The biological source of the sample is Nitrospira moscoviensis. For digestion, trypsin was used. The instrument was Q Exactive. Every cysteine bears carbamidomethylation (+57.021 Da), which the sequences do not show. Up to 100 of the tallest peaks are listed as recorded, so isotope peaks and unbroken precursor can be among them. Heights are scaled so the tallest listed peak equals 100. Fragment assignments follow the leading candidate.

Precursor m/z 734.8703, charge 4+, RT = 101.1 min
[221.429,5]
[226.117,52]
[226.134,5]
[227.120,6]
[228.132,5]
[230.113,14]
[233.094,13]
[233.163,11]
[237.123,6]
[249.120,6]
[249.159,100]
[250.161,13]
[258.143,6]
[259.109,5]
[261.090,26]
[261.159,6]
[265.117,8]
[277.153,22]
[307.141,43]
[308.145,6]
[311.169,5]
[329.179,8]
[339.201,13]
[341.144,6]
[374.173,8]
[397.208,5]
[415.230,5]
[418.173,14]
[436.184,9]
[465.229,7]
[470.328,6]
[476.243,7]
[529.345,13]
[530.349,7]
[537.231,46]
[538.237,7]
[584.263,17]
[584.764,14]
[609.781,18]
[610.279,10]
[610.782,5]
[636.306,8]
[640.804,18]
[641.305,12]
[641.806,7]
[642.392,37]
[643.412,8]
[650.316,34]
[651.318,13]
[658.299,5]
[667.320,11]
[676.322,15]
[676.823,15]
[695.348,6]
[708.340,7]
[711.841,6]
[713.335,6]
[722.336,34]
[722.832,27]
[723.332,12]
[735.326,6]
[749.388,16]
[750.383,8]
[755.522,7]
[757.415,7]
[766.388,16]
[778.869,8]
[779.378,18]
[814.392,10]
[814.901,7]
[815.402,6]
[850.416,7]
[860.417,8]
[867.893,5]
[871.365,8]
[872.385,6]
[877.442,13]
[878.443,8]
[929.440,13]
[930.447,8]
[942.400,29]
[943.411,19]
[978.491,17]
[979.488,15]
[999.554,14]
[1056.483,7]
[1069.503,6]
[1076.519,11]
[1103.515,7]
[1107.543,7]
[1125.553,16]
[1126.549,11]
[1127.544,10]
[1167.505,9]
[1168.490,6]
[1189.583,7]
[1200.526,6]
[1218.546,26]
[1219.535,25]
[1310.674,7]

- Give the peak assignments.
  307.14: y2; 436.18: y3; 537.23: y4; 650.32: y5; 749.39: y6; 877.44: y7; 978.49: y8; 1125.55: y9; 277.15: b2; 1103.52: b10; 1218.55: b11; 609.78: b11++; 658.30: b12++; 722.34: b13++; 778.87: b14++; 814.39: b15++; 418.17: y3-H2O; 860.42: y7-NH3; 1107.54: y9-H2O; 1200.53: b11-H2O; 713.34: b13-H2O++; 249.16: a2; 979.49: parent+++; 226.12: internal PQ; 228.13: internal QV; 230.11: internal TQ; 233.16: internal LF-CO; 249.12: internal FT; 261.16: internal LF; 311.17: internal TQV-H2O; 329.18: internal TQV; 339.20: internal PQL; 341.14: internal DPQ; 227.12: internal PQ isotope; 250.16: a2 isotope; 308.15: y2 isotope; 538.24: y4 isotope; 610.28: b11++ isotope; 610.78: b11++ 2nd isotope; 651.32: y5 isotope; 722.83: b13++ isotope; 723.33: b13++ 2nd isotope; 878.44: y7 isotope; 1126.55: y9 isotope; 1127.54: y9 2nd isotope

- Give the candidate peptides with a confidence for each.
  YIAGQAHSQFDPQLAALFTQVITECK, 99%